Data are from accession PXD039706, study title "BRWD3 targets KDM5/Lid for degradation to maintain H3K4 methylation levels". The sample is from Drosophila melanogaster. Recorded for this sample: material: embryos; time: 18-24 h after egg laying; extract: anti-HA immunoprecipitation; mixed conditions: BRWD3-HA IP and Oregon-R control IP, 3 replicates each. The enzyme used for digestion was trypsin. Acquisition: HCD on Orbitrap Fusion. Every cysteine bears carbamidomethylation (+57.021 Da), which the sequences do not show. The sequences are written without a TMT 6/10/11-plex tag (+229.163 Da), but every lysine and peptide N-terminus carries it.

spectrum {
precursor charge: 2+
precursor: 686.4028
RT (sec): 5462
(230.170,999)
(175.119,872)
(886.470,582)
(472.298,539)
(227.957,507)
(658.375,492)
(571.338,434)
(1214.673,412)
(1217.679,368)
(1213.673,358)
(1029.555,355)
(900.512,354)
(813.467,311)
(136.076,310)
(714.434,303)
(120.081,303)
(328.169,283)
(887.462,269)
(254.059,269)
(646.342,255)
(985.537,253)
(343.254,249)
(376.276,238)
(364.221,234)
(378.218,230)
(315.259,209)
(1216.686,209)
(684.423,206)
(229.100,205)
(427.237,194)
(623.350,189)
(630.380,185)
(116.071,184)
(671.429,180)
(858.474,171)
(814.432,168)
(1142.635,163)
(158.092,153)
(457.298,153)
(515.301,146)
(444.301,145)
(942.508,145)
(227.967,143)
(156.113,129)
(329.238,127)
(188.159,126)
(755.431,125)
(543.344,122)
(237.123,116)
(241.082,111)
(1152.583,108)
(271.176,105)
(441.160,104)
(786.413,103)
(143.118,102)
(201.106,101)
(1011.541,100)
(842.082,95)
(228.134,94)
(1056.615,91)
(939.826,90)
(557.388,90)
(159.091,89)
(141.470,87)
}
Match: IEWPMVVLR
Confidence: 99%
Mods: only the fixed ones; Chemical formula: C62[13C]4H107N14[15N]O14S; Mass error: -2.7 ppm; Share of listed intensity explained: 45%; Bond coverage: 7 of 8; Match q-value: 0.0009; Protein match: Nuclear pore complex protein Nup88 (mbo, Q9GYU8); Protein positions: 244-252; Precursor neutral mass: 1370.791 Da; Stretches of unproven order: V7-L8
Marked peaks: 230.170 = intact tag | 175.119 = y1 | 886.470 = b5 | 472.298 = b2 | 658.375 = b3 | 1029.555 = y8 | 900.512 = y7 | 714.434 = y6 | 328.169 = int. PMV | 985.537 = b6 | 343.254 = b1 | 315.259 = a1 | 427.237 = int. PMVV | 630.380 = a3 | 858.474 = a5 | 158.092 = y1-NH3 | 444.301 = a2 | 755.431 = b4 | 271.176 = y2-NH3 | 1011.541 = y8-H2O | 159.091 = immonium W